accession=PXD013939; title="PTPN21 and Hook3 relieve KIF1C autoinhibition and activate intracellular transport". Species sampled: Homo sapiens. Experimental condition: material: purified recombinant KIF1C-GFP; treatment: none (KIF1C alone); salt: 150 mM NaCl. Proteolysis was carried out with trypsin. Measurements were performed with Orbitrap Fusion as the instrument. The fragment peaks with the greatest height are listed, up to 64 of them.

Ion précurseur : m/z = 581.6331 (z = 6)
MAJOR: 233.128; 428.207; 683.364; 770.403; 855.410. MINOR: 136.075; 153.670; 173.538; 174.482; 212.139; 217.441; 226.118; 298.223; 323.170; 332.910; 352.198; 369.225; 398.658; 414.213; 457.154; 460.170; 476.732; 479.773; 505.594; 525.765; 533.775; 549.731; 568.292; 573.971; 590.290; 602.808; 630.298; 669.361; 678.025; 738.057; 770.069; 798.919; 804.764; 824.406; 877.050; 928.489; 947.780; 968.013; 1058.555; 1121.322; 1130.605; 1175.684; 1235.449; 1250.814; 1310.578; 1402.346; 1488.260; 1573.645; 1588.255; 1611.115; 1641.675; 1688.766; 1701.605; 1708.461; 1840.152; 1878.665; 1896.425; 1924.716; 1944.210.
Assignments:
| m/z | ion |
|---|---|
| 369.225 | y3 +PPR |
| 928.489 | y8 |
| 683.364 | y18^3 |
| 770.069 | y20^3 +PY |
| 630.298 | b5 |
| 855.410 | b7 +PQ |
| 428.207 | b7^2 |
| 476.732 | b8^2 +P |
| 352.198 | y3-NH3 |
| 323.170 | int(PQP) |
| 136.075 | imm Y |
| 770.403 | y20^3 iso1 |
Best hit: KHNSYPQPPQPYPAQRPPGPRYPPYTTPPR
Estimated probability: 60%
Runners-up: other, 40%
Observed mass: 3483.755 Da